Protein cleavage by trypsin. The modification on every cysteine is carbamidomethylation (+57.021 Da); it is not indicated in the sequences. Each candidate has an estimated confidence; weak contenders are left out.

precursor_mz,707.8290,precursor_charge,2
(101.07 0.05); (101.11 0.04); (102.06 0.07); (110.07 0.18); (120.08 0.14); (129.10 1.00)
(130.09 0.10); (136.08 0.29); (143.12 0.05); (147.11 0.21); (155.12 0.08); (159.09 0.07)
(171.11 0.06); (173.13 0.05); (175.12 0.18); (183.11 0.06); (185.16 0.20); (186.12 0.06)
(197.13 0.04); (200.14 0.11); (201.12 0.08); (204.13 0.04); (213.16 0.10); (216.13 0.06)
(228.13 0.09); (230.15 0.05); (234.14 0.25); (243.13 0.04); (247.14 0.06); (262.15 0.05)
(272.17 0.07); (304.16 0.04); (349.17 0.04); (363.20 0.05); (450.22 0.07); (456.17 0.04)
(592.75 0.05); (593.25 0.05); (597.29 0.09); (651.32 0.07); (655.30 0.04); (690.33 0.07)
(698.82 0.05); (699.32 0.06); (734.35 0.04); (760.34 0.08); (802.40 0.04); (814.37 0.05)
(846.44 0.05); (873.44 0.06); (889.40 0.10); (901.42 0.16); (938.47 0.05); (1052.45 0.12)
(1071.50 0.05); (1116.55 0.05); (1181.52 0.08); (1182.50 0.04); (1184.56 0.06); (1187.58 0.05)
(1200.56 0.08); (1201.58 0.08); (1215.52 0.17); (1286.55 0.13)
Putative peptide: KAYYEYFTDSK, 0.99
Modifications: none
Chemical formula: C67H91N13O21
Monoisotopic mass: 1413.6452 Da
Mass error: -1.3 ppm
Explained intensity: 55%
Bond coverage: 10 of 10
Precursor neutral mass: 1413.643 Da
Residues the ladder does not order: none
Explained peaks: [(147.11, "y1"), (234.14, "y2"), (349.17, "y3"), (450.22, "y4"), (597.29, "y5"), (760.34, "y6"), (889.40, "y7"), (1052.45, "y8"), (1215.52, "y9"), (1286.55, "y10"), (200.14, "b2"), (363.20, "b3"), (655.30, "b5"), (1181.52, "b9"), (129.10, "y1-H2O"), (130.09, "y1-NH3"), (216.13, "y2-H2O"), (183.11, "b2-NH3"), (101.11, "a1"), (698.82, "parent-H2O^2"), (699.32, "parent-NH3^2"), (102.06, "imm. E"), (120.08, "imm. F"), (136.08, "imm. Y")]